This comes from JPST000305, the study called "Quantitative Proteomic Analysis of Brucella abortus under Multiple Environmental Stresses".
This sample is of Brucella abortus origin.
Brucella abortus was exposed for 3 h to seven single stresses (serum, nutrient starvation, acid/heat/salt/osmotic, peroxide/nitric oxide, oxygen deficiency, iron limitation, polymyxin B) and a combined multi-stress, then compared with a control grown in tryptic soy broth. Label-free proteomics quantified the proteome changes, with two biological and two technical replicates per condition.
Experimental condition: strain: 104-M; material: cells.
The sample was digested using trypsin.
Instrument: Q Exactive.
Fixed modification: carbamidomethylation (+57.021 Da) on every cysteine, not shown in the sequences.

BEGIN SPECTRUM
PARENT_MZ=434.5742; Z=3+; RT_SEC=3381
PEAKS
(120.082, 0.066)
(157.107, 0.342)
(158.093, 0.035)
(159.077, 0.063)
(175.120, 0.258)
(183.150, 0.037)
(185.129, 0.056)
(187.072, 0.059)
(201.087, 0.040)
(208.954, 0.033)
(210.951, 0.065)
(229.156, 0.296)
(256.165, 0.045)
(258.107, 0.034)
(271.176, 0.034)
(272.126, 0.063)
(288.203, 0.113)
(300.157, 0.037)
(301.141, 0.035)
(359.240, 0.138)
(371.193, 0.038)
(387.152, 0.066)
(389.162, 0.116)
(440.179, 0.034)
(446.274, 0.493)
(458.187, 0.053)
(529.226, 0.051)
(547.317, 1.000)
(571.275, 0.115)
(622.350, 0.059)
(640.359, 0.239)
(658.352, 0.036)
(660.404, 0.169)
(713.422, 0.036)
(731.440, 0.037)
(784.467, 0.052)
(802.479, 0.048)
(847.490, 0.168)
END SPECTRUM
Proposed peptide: LADAEAAITSALR - high, 99%
Mods: none | Theoretical neutral mass: 1300.6987 Da | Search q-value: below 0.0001 | Source protein: Sugar isomerase, KpsF/GutQ (BruAb2_0073, Q57A10) | Position in protein: 10-22 | Protein's organism: Brucella abortus | Precursor neutral mass: 1300.701 Da
Ion assignments:
547.317 y5
446.274 y4
157.107 y1-H2O
175.120 y1
660.404 y6
359.240 y3
571.275 b6
288.203 y2
387.152 internal ADAE
272.126 internal AEA
159.077 internal SA
187.072 internal AD
185.129 b2
784.467 y8-H2O
802.479 y8
256.165 internal AAI
201.087 internal AE
371.193 b4
300.157 b3
731.440 y7
713.422 y7-H2O
158.093 y1-NH3
258.107 internal ADA
271.176 y2-NH3